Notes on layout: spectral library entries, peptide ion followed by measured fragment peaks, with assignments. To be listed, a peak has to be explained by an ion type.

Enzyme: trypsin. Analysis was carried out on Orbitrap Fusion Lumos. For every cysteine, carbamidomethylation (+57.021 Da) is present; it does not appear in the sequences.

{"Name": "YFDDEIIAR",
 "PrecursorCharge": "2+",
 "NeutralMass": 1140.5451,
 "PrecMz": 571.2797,
 "mass_to_charge": [831.421, 136.076, 978.490, 283.145, 716.394, 601.368, 120.081, 472.325, 175.119, 359.241, 360.104, 814.400, 246.157, 473.189, 311.140, 813.414, 342.214, 358.161, 426.166, 263.103],
 "height": [100, 54, 41, 38, 29, 22, 19, 12, 11, 6, 6, 4, 4, 4, 3, 3, 2, 2, 2, 2],
 "assignment": ["y7", "immonium Y", "y8", "a2", "y6", "y5", "immonium F", "y4", "y1", "y3", "int. DDE", "y7-NH3", "y2", "int. DDEI", "b2", "y7-H2O", "y3-NH3", "int. DEI", "b3", "int. FD"]}
Estimated confidence: near certain

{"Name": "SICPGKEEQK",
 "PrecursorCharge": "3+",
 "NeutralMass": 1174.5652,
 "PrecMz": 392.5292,
 "mass_to_charge": [173.129, 815.430, 129.102, 147.113, 718.374, 133.043, 130.086, 258.146, 798.404, 533.260, 957.437, 541.266, 975.460, 386.206, 257.161, 186.124, 412.219, 201.124, 669.326, 283.178, 275.173, 315.113],
 "height": [100, 59, 45, 36, 32, 24, 16, 12, 12, 11, 10, 10, 10, 8, 7, 7, 6, 6, 6, 6, 5, 4],
 "assignment": ["a2", "y7", "y1-H2O", "y1", "y6", "immonium C(cam)", "y1-NH3", "y2-NH3", "y7-NH3", "y4", "y8-H2O", "int. PGKEE", "y8", "y3-H2O", "y2-H2O", "int. GK", "int. PGKE", "b2", "int. PGKEEQ", "int. PGK", "y2", "int. CPG"]}
Estimated confidence: near certain

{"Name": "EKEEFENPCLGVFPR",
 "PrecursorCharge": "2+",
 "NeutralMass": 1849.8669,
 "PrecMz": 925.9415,
 "mass_to_charge": [945.498, 1059.539, 1188.584, 1335.656, 1593.739, 1464.700, 240.134, 575.330, 272.172, 387.189, 369.178, 419.240, 688.414, 848.441, 1575.724, 255.145, 1170.568, 258.145, 1042.519, 527.265, 402.215, 498.222, 1446.683, 674.332, 175.119, 428.197, 928.471, 258.091, 277.119, 371.174],
 "height": [100, 52, 40, 36, 32, 27, 18, 16, 11, 10, 10, 10, 8, 6, 6, 6, 6, 5, 5, 5, 4, 4, 4, 4, 4, 3, 3, 3, 3, 3],
 "assignment": ["y8", "y9", "y10", "y11", "y13", "y12", "b2-H2O", "y5", "y2", "b3", "b3-H2O", "y3", "y6", "y7", "y13-H2O", "y2-NH3", "y10-H2O", "b2", "y9-NH3", "int. PCLGV", "y3-NH3", "b4-H2O", "y12-H2O", "int. PCLGVF", "y1", "int. PCLG", "y8-NH3", "int. PC", "int. EF", "int. PCL"]}
Estimated confidence: near certain

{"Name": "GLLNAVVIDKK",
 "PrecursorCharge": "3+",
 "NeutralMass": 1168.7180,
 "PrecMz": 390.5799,
 "mass_to_charge": [143.118, 602.385, 275.207, 129.102, 503.318, 228.134, 772.488, 244.129, 299.171, 701.455, 171.113, 147.112, 285.155, 158.092, 886.527, 130.086, 270.181, 186.087, 257.197, 372.223, 469.277, 328.188],
 "height": [100, 48, 44, 38, 37, 34, 24, 23, 21, 20, 20, 19, 14, 12, 10, 10, 10, 10, 7, 5, 4, 4],
 "assignment": ["a2", "y5", "y2", "y1-H2O", "y4", "int. LN", "y7", "int. DK", "int. LNA", "y6", "b2", "y1", "int. NAV", "int. NA-CO", "y8", "y1-NH3", "int. AVV", "int. NA", "y2-H2O", "y3-H2O", "b5", "int. VID"]}
Estimated confidence: near certain

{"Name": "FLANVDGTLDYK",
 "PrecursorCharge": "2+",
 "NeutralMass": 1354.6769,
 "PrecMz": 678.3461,
 "mass_to_charge": [233.165, 120.080, 1095.531, 811.387, 261.160, 310.177, 696.357, 910.453, 1024.494, 425.204, 538.287, 186.087, 129.102, 147.113, 1078.511, 136.076, 332.198, 793.370, 387.189, 274.104, 639.334, 299.171, 446.241, 1007.470, 130.086, 1208.606, 285.156, 214.119, 185.128, 1077.523],
 "height": [100, 66, 63, 57, 52, 41, 38, 27, 24, 22, 16, 14, 14, 11, 8, 8, 8, 7, 7, 7, 6, 5, 5, 5, 5, 5, 5, 5, 4, 4],
 "assignment": ["a2", "immonium F", "y10", "y7", "b2", "y2", "y6", "y8", "y9", "y3", "y4", "int. AN", "y1-H2O", "y1", "y10-NH3", "immonium Y", "b3", "y7-H2O", "int. DGTL", "int. DGT", "y5", "int. LAN", "b4", "y9-NH3", "y1-NH3", "y11", "int. ANV", "int. NV", "int. LA", "y10-H2O"]}
Estimated confidence: near certain